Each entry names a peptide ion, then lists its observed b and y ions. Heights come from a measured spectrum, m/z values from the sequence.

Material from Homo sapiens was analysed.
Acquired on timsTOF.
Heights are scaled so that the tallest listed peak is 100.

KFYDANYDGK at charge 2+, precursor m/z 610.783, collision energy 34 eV
#1 m/z=482.2245 rel_int=100 ion=y4
#2 m/z=554.2609 rel_int=40 ion=b4
#3 m/z=596.2675 rel_int=49 ion=y5
#4 m/z=625.2980 rel_int=28 ion=b5
#5 m/z=667.3046 rel_int=57 ion=y6
#6 m/z=739.3409 rel_int=34 ion=b6
#7 m/z=782.3315 rel_int=40 ion=y7
#8 m/z=902.4043 rel_int=87 ion=b7
#9 m/z=945.3948 rel_int=67 ion=y8
#10 m/z=1017.4312 rel_int=42 ion=b8
#11 m/z=1092.4633 rel_int=27 ion=y9

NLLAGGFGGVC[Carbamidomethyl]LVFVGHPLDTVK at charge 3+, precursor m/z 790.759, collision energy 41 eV
#1 m/z=228.1343 rel_int=100 ion=b2
#2 m/z=341.2183 rel_int=55 ion=b3
#3 m/z=347.2289 rel_int=28 ion=y3
#4 m/z=405.2294 rel_int=18 ion=y7²⁺
#5 m/z=412.2554 rel_int=13 ion=b4
#6 m/z=469.2769 rel_int=15 ion=b5
#7 m/z=672.3926 rel_int=55 ion=y6
#8 m/z=742.9001 rel_int=16 ion=y13²⁺
#9 m/z=792.4343 rel_int=3 ion=y14²⁺
#10 m/z=809.4516 rel_int=16 ion=y7
#11 m/z=820.9451 rel_int=38 ion=y15²⁺
#12 m/z=849.4558 rel_int=27 ion=y16²⁺
#13 m/z=849.9429 rel_int=17 ion=b17²⁺
#14 m/z=866.4730 rel_int=55 ion=y8
#15 m/z=951.5007 rel_int=13 ion=y18²⁺
#16 m/z=965.5414 rel_int=20 ion=y9
#17 m/z=980.0115 rel_int=8 ion=y19²⁺
#18 m/z=1015.5300 rel_int=24 ion=y20²⁺
#19 m/z=1046.5088 rel_int=9 ion=b11
#20 m/z=1072.0720 rel_int=29 ion=y21²⁺
#21 m/z=1112.5828 rel_int=11 ion=b22²⁺
#22 m/z=1112.6099 rel_int=29 ion=y10
#23 m/z=1211.6783 rel_int=34 ion=y11
#24 m/z=1583.8615 rel_int=19 ion=y14

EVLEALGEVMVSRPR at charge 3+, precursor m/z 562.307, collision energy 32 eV
#1 m/z=272.1717 rel_int=23 ion=y2
#2 m/z=428.2728 rel_int=53 ion=y3
#3 m/z=515.7767 rel_int=54 ion=y9²⁺
#4 m/z=542.2820 rel_int=9 ion=b5
#5 m/z=572.3188 rel_int=26 ion=y10²⁺
#6 m/z=607.8373 rel_int=100 ion=y11²⁺
#7 m/z=614.3733 rel_int=24 ion=y5
#8 m/z=672.3586 rel_int=60 ion=y12²⁺
#9 m/z=728.9007 rel_int=40 ion=y13²⁺
#10 m/z=745.4138 rel_int=31 ion=y6
#11 m/z=844.4822 rel_int=20 ion=y7